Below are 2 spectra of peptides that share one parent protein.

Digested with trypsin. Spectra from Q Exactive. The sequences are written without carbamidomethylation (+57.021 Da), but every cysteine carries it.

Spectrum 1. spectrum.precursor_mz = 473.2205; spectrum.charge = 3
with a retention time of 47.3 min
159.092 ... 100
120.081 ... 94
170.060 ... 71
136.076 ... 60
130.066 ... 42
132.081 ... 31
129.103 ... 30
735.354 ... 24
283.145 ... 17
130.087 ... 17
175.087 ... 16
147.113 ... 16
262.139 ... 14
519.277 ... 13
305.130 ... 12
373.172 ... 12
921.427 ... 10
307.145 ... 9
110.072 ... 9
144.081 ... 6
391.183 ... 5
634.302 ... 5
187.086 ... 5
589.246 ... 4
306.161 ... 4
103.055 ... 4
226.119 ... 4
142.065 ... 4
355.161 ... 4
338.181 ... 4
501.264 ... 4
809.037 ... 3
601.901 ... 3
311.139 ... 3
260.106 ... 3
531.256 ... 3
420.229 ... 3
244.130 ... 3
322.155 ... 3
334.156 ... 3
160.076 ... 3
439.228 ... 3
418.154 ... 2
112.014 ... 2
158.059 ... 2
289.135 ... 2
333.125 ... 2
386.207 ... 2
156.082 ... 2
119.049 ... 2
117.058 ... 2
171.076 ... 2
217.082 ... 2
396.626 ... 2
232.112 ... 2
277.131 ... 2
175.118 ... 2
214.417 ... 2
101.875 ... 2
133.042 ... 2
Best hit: WYFWTDKEDK
Est. probability: 99%
Fragment matches: 120.08 -> Imm-F | 129.10 -> y1-H2O | 130.09 -> y1-NH3 | 136.08 -> Imm-Y | 147.11 -> y1 | 159.09 -> Imm-W | 187.09 -> y3-H2O^2 | 217.08 -> int(TD) | 244.13 -> y2-H2O | 262.14 -> y2 | 283.15 -> int(YF-CO) | 306.16 -> int(FW-CO) | 311.14 -> int(YF) | 322.16 -> a2 | 334.16 -> int(FW) | 373.17 -> y3-H2O | 391.18 -> y3 | 501.26 -> y4-H2O | 519.28 -> y4 | 531.26 -> int(WTDK) | 634.30 -> y5 | 735.35 -> y6 | 921.43 -> y7

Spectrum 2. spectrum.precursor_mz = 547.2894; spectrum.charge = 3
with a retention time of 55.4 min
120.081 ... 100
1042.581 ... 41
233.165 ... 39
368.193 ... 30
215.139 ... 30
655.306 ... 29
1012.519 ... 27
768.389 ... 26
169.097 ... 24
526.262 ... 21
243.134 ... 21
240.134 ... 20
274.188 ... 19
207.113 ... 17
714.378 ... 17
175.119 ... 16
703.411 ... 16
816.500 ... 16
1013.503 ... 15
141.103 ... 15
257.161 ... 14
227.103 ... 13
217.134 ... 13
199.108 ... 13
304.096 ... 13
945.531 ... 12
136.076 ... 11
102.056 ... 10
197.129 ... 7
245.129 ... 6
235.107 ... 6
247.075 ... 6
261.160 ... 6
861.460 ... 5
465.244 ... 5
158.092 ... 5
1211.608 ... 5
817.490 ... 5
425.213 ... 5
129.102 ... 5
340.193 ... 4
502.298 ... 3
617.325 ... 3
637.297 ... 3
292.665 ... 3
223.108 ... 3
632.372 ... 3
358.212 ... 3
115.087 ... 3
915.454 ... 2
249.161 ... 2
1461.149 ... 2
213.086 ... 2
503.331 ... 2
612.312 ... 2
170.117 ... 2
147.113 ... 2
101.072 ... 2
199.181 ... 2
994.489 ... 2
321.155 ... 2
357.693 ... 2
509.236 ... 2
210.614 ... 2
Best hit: FIPAAQPFLETSYR
Est. probability: 99%
Fragment matches: 101.07 -> Imm-Q | 102.06 -> Imm-E | 120.08 -> Imm-F | 136.08 -> Imm-Y | 158.09 -> y1-NH3 | 175.12 -> y1 | 233.17 -> a2 | 240.13 -> int(PAA) | 261.16 -> b2 | 321.16 -> y2-NH3 | 358.21 -> b3 | 368.19 -> int(PAAQ) | 425.21 -> y3 | 465.24 -> int(PAAQP) | 509.24 -> y4-NH3 | 526.26 -> y4 | 612.31 -> int(PAAQPF) | 637.30 -> y5-H2O | 655.31 -> y5 | 768.39 -> y6 | 915.45 -> y7 | 994.49 -> y8-H2O | 1012.52 -> y8 | 1211.61 -> y10
Another precursor seems to contribute: ELLEIPELAESIKR, charge 3, m/z 547.32; its peaks: 243.13 -> b2 | 503.33 -> y4 | 632.37 -> y5 | 703.41 -> y6 | 816.50 -> y7 | 945.53 -> y8

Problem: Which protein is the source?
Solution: Protein translocase subunit SecD (secD, S5ZWP1, Treponema pedis).

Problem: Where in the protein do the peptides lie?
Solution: WYFWTDKEDK (27-36), FIPAAQPFLETSYR (116-129).

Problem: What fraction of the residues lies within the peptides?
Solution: Covered residues: 24/590 (4%).